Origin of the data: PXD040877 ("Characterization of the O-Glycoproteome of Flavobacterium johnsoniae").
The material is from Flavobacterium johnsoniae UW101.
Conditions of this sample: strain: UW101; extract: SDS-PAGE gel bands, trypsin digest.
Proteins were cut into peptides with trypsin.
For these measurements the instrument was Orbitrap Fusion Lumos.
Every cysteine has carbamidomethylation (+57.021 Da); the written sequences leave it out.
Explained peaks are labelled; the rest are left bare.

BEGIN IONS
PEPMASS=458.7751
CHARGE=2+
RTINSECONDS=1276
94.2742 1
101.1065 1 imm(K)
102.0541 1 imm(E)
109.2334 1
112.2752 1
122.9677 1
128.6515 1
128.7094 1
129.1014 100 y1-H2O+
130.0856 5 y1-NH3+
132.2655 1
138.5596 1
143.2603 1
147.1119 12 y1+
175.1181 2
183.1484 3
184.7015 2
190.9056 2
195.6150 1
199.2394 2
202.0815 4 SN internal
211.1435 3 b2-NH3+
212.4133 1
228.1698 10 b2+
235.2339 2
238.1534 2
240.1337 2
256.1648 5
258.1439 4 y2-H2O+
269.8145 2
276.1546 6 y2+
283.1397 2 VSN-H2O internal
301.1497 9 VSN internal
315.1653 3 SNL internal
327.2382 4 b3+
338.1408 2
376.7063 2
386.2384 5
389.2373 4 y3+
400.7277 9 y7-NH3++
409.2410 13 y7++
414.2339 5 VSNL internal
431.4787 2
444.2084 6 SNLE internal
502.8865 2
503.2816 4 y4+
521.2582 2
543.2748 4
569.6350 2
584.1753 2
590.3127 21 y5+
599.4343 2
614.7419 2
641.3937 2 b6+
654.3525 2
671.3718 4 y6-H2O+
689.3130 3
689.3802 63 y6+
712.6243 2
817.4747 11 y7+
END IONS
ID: VKVSNLEK
Assignment confidence: confident
Next best: none in contention
Mods: none; Theoretical neutral mass: 915.5389 Da; Precursor error: -3.6 ppm; Explained intensity: 82%; Bonds covered: 7 of 7; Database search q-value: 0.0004; Protein: Periplasmic chaperone PpiD (Fjoh_1415, A5FK18); Position in protein: 58-65; Measured neutral mass: 915.536 Da; Order taken from the database: none